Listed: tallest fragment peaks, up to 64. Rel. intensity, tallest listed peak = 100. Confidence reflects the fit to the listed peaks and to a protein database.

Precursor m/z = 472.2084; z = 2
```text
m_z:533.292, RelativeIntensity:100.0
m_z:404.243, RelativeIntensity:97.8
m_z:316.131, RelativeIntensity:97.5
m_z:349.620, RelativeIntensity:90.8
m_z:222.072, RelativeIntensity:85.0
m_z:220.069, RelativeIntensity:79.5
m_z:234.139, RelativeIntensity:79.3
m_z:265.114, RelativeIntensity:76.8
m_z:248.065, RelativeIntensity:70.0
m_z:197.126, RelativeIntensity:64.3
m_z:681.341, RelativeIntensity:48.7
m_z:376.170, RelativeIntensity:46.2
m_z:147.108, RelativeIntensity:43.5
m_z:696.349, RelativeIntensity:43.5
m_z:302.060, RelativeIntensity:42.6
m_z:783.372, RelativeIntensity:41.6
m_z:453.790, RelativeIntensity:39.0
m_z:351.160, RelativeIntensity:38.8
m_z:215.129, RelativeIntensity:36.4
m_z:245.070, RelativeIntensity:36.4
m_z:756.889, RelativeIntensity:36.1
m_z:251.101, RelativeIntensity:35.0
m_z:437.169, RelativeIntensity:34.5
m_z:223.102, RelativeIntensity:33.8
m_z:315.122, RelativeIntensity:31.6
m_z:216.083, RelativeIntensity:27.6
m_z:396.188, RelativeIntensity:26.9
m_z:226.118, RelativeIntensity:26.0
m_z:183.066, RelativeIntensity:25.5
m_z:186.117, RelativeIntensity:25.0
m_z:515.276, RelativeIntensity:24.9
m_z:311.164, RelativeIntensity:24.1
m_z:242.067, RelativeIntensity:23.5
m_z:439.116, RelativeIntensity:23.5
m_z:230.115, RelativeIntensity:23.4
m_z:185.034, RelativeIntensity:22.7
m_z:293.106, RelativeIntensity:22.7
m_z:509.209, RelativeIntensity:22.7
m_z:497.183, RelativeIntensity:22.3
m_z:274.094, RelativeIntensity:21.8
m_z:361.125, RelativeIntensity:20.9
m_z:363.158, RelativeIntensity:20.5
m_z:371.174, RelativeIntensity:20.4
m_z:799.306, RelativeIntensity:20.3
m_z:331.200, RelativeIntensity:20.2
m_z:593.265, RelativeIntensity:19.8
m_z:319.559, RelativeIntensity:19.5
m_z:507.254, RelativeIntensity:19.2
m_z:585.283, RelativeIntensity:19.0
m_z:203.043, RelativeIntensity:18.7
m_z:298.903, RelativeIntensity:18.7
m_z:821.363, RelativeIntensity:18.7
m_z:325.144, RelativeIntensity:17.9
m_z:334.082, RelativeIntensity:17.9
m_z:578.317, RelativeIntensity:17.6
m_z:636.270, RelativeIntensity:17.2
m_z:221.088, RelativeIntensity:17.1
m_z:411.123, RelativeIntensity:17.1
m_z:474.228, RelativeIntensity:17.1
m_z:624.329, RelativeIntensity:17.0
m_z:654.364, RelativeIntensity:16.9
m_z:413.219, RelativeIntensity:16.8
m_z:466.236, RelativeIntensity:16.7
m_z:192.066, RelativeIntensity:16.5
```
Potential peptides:
- C(+57.02)SYEGLSK, 0.99
Mods: carbamidomethylation on C1 | Molecular formula: C39H62N10O15S | Theoretical neutral mass: 942.4117 Da | Matched intensity: 27% | Backbone bonds with an ion: 6 of 7 | Taxon: Gallus gallus | Order not fixed by the main ion series: G5-L6
Labelled peaks: y5 at 533.292, y4 at 404.243, a2 at 220.069, y2 at 234.139, b2 at 248.065, y1 at 147.108, y6 at 696.349, y7 at 783.372, y5-H2O at 515.276, b3 at 411.123

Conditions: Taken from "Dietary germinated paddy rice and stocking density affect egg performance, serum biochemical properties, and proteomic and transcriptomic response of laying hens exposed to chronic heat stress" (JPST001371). The material is from Gallus gallus. Proteins were digested with trypsin.